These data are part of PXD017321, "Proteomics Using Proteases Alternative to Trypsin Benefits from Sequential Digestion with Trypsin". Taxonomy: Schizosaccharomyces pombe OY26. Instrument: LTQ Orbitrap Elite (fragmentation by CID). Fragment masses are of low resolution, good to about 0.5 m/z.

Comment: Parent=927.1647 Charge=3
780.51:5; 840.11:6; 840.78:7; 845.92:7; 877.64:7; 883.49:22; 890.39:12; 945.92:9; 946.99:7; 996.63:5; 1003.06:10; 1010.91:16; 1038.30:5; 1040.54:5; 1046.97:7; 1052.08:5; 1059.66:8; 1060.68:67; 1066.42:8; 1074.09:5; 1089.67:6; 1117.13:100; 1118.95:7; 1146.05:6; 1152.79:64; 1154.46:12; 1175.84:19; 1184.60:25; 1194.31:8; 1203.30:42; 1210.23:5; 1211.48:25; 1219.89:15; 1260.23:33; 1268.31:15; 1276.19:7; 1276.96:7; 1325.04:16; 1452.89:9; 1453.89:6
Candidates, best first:
1) DILAGYYAKRMGLPTKQLVIATNEN [0.90]
PTMs: none; Precursor mass error: -0.6 ppm; Bonds covered: 7 of 24; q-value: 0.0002; Protein: Threonine synthase (thrc, Q42598); Residues: 274-298; Organism: Schizosaccharomyces pombe; Order not shown by the fragments: D1-I2, G5-Y6, Y7-L13, P14-K16, Q17-L18, V19-N25
Assigned peaks: y19²⁺ (1074.09); y21²⁺ +GY (1184.60); y22²⁺ +A (1219.89); y23²⁺ +L (1276.19); b13 (1452.89); b16²⁺ +PTK (890.39); b18²⁺ +QL (1010.91); b13 isotope (1453.89)